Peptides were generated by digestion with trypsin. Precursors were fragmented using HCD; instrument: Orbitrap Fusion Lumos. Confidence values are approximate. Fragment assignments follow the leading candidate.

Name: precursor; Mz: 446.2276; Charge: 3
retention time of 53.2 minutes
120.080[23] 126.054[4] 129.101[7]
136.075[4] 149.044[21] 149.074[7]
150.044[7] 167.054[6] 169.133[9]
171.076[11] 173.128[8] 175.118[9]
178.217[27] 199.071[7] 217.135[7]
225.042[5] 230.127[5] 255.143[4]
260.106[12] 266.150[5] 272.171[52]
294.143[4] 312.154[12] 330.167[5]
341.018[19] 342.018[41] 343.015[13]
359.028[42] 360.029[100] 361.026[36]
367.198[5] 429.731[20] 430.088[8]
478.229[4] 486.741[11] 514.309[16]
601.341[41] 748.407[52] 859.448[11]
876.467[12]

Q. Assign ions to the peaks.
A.
748.407 → y5
272.171 → y2
601.341 → y4
120.080 → F immonium
429.731 → y6-H2O++
514.309 → y3
876.467 → y6
312.154 → b3-H2O
859.448 → y6-NH3
175.118 → y1
199.071 → b2-H2O
330.167 → b3
255.143 → y2-NH3

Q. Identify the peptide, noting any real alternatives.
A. ESLMQFSK[+114.0429]PR
ID confidence: very high
Other candidates: n/a

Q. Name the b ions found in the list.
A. b3.

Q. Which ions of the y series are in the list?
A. y1, y2, y3, y4, y5 and y6.